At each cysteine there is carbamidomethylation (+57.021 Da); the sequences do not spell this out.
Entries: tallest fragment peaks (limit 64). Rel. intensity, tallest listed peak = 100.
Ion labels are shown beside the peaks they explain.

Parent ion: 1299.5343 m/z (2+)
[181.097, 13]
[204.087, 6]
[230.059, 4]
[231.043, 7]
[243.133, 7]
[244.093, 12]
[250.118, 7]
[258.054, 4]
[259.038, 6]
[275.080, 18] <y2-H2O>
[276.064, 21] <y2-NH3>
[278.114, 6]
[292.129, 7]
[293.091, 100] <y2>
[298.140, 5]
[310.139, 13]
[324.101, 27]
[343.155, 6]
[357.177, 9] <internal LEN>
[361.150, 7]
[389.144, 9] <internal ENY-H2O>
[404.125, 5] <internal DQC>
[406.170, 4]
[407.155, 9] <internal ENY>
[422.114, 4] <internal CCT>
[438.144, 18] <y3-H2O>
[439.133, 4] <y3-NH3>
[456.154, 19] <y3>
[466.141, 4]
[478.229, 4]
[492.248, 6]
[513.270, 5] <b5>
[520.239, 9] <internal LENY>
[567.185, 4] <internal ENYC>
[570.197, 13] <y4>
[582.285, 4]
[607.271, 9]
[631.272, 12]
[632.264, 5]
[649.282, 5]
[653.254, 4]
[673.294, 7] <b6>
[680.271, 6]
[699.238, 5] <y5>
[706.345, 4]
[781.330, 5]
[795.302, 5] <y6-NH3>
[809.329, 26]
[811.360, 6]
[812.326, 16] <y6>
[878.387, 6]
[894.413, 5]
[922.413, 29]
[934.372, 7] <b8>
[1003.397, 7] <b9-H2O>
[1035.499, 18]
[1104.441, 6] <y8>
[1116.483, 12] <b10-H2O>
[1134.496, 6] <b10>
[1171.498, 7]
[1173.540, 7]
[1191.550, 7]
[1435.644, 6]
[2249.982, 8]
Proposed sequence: GIVDQCCTSICSLYQ[+0.9840]LENYCN
Match confidence: 90%
Chemical formula: C106H164N28O40S4
Theoretical neutral mass: 2597.0542 Da
Precursor error: -0.1 ppm
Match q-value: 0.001
Residues the ladder does not order: G1-Q5, C7-T8, S9-I10, C11-L13, Y14-Q15, C20-N21

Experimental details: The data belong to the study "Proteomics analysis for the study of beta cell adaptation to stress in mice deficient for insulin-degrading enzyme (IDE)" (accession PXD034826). Species of origin: Mus musculus. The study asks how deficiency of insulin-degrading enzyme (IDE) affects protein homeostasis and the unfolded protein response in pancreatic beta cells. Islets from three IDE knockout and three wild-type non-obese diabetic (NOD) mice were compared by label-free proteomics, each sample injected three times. The sample: strain: NOD; material: pancreatic islets. Protein cleavage by trypsin. The instrument was timsTOF. Processing: isotope clusters collapsed and converted to charge 1; other peaks left as measured.